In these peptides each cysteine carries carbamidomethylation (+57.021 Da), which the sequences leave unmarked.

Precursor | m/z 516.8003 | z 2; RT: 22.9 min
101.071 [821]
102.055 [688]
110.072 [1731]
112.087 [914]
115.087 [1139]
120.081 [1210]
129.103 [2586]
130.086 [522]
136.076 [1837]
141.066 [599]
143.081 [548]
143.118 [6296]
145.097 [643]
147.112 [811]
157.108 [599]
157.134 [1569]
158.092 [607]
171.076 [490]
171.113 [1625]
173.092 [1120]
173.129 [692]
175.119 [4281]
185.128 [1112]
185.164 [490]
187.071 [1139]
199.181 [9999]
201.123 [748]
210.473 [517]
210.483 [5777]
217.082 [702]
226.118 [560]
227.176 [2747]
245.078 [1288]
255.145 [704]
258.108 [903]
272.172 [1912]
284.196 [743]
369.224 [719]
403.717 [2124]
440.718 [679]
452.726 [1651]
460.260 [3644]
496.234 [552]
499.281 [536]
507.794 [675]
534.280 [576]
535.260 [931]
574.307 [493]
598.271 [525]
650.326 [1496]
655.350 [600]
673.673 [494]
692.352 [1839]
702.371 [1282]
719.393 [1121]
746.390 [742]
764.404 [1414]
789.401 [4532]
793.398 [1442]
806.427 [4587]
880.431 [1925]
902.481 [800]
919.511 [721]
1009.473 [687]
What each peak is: 175.119 (y(1) +R), 272.172 (y(2) +P), 719.393 (y(6)), 806.427 (y(7) +S), 403.717 (y(7)++), 919.511 (y(8) +L), 460.260 (y(8)++), 227.176 (b(2) +LL), 157.108 (y(1)-H2O), 158.092 (y(1)-NH3), 255.145 (y(2)-NH3), 574.307 (y(4)-NH3), 702.371 (y(6)-NH3), 789.401 (y(7)-NH3), 902.481 (y(8)-NH3), 199.181 (a(2)), 507.794 (p-H2O++), 173.129 (LS-CO internal), 201.123 (LS internal), 112.087 (Imm-R-NH3), 136.076 (Imm-Y)
Possible sequences: {"LLSGAYRPR": "98%"}
PTMs: none; Molecular formula: C46H77N15O12; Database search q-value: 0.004

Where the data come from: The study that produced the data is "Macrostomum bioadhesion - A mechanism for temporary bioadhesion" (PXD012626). The material is from Macrostomum lignano. The sample: strain: DV1. Protease used: trypsin. The mass spectrometer used was Q Exactive, with HCD as the fragmentation method.